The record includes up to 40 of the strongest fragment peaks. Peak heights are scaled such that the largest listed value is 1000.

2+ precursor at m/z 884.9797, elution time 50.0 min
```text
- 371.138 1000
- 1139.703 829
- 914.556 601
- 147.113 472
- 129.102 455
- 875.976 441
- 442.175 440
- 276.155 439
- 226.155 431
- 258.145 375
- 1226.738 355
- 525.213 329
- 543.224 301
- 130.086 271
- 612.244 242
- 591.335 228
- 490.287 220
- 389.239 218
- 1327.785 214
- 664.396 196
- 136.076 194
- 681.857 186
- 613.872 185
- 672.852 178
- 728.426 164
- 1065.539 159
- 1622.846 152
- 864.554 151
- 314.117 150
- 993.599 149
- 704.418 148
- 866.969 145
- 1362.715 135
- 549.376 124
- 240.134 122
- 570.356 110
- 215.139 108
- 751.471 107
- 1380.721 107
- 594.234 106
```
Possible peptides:
- C(pyrocam)GLGATSPKPILTTLEK (moderate, 70%)
Fragment assignments:
  147.113 y_1
  276.155 y_2
  389.239 y_3
  490.287 y_4
  591.335 y_5
  704.418 y_6
  914.556 y_8
  1139.703 y_10
  570.356 y_10^2
  1226.738 y_11
  613.872 y_11^2
  1327.785 y_12
  664.396 y_12^2
  728.426 y_14^2
  314.117 b_3
  371.138 b_4
  442.175 b_5
  543.224 b_6
  1065.539 b_11
  1380.721 b_14
  1622.846 b_16
  129.102 y_1-H2O
  130.086 y_1-NH3
  258.145 y_2-H2O
  525.213 b_6-H2O
  612.244 b_7-H2O
  1362.715 b_14-H2O
  681.857 b_14-H2O^2
  875.976 parent-H2O^2
  215.139 internal LT
  226.155 internal PK
  549.376 internal PKPIL

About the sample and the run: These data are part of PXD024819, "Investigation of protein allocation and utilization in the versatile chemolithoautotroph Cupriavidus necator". The sample was taken from Cupriavidus necator H16. Sample conditions: strain: H16 (DSM 428); genome: GCA_000009285.2; material: whole cells; setting: chemostat steady state; medium: minimal medium, ammonium limitation (fructose carbon source); dilution rate: 0.20 per hour. Protease: trypsin. Peptides were fragmented with HCD and the spectra were recorded on Q Exactive HF.